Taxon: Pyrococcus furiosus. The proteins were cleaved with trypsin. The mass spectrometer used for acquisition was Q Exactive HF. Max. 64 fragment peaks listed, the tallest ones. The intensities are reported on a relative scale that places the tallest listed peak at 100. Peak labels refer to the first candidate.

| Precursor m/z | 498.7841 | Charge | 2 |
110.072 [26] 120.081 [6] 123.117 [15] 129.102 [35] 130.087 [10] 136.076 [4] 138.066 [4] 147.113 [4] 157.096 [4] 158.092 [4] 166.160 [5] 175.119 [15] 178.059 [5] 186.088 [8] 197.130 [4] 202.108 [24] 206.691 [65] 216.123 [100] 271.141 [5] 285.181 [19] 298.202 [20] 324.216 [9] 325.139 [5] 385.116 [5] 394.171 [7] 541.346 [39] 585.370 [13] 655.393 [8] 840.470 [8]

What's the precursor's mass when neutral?
First m/z − 1.00728, then × 2: 995.554 Da.

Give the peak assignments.
129.102: a2; 157.096: b2; 158.092: y1-NH3; 175.119: y1; 271.141: b3; 541.346: y5; 655.393: y6; 840.470: y8

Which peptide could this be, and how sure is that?
GVNANPVLGR
Estimated probability: 0.99

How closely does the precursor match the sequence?
The theoretical m/z is 498.7829, which gives an error of +2.4 ppm.